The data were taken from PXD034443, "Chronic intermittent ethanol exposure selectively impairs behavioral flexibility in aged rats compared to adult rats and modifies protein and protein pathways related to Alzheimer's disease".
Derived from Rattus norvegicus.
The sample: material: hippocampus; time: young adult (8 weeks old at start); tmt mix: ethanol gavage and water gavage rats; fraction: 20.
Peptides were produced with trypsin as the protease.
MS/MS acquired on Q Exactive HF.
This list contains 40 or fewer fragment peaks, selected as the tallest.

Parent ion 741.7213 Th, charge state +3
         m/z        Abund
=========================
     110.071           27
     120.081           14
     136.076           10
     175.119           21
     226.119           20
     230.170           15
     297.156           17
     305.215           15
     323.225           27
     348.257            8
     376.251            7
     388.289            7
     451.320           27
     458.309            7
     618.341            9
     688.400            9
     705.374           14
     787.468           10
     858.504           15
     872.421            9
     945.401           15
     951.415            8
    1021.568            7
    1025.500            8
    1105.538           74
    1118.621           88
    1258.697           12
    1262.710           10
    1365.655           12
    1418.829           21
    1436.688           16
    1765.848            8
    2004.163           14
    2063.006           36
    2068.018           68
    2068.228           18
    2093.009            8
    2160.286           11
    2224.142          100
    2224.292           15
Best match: [TMTpro]-RPSANC[Carbamidomethyl]DPYAVTEAIVR
Est. probability: 90%
Modified residues: a TMTpro tag on the N-terminus and carbamidomethylation on C6
Formula: C89[13C]7H156N26[15N]2O30S
Mass error: -0.8 ppm
Share of listed intensity explained: 35%
Backbone bonds with an ion: 7 of 16
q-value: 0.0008
Protein match: Glutamine synthetase (Glul, P09606)
Position in protein: 341-357
Species: Rattus norvegicus
Measured neutral mass: 2222.142 Da
Residues the ladder does not order: R1-D7, T12-E13, A14-V16
Ion assignments: imm. Y = 136.076, y(1) = 175.119, cleaved tag = 305.215, y(4) = 458.309, y(6) = 688.400, y(7) = 787.468, y(8) = 858.504, y(9) = 1021.568, b(7) = 1105.538, y(10) = 1118.621, b(9) = 1365.655, b(10) = 1436.688, b(13) = 1765.848